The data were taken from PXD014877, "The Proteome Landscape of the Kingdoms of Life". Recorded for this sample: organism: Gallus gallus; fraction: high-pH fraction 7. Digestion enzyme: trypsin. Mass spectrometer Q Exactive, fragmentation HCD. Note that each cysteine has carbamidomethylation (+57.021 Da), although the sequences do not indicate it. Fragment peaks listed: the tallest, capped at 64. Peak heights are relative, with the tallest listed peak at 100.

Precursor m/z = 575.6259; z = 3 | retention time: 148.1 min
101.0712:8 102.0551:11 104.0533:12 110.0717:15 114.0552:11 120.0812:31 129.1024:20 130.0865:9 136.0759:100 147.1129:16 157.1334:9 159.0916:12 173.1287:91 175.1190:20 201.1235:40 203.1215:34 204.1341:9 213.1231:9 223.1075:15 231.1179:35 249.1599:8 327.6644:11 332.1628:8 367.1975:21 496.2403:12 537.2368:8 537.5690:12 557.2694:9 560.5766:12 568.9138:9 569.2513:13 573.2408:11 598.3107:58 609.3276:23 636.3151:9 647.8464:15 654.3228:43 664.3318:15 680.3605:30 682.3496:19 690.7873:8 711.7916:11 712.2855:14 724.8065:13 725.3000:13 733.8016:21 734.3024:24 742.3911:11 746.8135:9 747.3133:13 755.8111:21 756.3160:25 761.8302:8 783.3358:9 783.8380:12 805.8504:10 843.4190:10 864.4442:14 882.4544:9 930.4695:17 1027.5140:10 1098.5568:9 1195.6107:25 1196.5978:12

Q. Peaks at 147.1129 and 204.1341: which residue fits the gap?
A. The interval measures 57.0212 and matches glycine (G), residue mass 57.0215.

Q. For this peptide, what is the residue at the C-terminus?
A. Lysine, symbol K.

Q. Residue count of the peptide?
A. The peptide is 16 residues long.

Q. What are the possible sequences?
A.
1. LPGPTESISYALEYGK, highly likely, 90%

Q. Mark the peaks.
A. 102.06 [imm E], 129.10 [y1-H2O], 130.09 [y1-NH3], 136.08 [imm Y], 147.11 [y1], 204.13 [y2], 367.20 [y3], 496.24 [y4], 557.27 [y10-NH3²⁺], 609.33 [y5], 664.33 [b7-H2O], 680.36 [y6], 682.35 [b7], 843.42 [y7], 864.44 [b9-H2O], 882.45 [b9], 1027.51 [b10-H2O], 1098.56 [b11-H2O]

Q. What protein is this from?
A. adenine phosphoribosyltransferase (APRT, A0A8V0XQ57, Gallus gallus), residues 105 to 120.

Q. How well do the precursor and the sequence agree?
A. By calculation the m/z is 575.6296, which means an error of -6.4 ppm.

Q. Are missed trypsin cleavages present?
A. Count: 0.

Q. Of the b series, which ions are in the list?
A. b7 and b9.